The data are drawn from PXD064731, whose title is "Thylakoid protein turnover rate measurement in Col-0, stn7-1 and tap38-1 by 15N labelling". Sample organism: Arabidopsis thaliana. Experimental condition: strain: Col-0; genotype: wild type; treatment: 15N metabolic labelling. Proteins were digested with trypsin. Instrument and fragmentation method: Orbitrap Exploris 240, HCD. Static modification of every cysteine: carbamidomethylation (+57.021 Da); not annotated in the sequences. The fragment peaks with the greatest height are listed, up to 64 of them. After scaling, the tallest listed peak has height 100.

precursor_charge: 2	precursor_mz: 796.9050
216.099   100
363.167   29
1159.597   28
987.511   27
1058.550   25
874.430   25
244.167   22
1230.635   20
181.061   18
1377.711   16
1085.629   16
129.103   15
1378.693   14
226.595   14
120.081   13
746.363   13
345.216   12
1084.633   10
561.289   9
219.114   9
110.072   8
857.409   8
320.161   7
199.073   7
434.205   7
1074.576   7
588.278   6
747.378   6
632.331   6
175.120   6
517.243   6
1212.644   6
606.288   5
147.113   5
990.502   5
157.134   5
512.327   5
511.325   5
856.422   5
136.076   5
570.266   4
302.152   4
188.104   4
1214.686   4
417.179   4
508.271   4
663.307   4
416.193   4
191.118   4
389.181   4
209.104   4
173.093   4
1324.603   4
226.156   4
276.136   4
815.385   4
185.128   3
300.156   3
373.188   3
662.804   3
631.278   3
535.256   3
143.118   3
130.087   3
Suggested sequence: SQFATAIQNASETPK
Confidence: secure, 99%
Alternatives: none found
Mods: none
Molecular formula: C68H109N19O25
Precursor error: +7.1 ppm
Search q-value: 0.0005
Neutral mass: 1591.795 Da
Stretches of unproven order: S1-Q2, S11-E12
Assigned peaks:
216.099   100 = b2
363.167   29 = b3
1159.597   28 = y11
987.511   27 = y9
1058.550   25 = y10
874.430   25 = y8
244.167   22 = y2
1230.635   20 = y12
181.061   18 = unknown
1377.711   16 = y13
1085.629   16 = unknown
129.103   15 = y1-H2O
1378.693   14 = unknown
226.595   14 = unknown
120.081   13 = imm(F)
746.363   13 = y7
345.216   12 = y3
1084.633   10 = unknown
561.289   9 = y5
219.114   9 = internal-FA
110.072   8 = unknown
857.409   8 = y8-NH3
320.161   7 = internal-FAT
199.073   7 = b2-NH3
434.205   7 = b4
1074.576   7 = unknown
588.278   6 = b6-H2O
747.378   6 = unknown
632.331   6 = y6
175.120   6 = unknown
517.243   6 = b5-H2O
1212.644   6 = unknown
606.288   5 = b6
147.113   5 = y1
990.502   5 = unknown
157.134   5 = internal-AI-CO
512.327   5 = unknown
511.325   5 = unknown
856.422   5 = y8-H2O
136.076   5 = unknown
570.266   4 = unknown
302.152   4 = internal-FAT-H2O
188.104   4 = a2
1214.686   4 = unknown
417.179   4 = b4-NH3
508.271   4 = unknown
663.307   4 = unknown
416.193   4 = b4-H2O
191.118   4 = internal-FA-CO
389.181   4 = unknown
209.104   4 = unknown
173.093   4 = internal-AT
1324.603   4 = unknown
226.156   4 = y2-H2O
276.136   4 = internal-QF
815.385   4 = unknown
185.128   3 = internal-AI
300.156   3 = unknown
373.188   3 = unknown
662.804   3 = unknown
631.278   3 = unknown
535.256   3 = b5
143.118   3 = unknown
130.087   3 = y1-NH3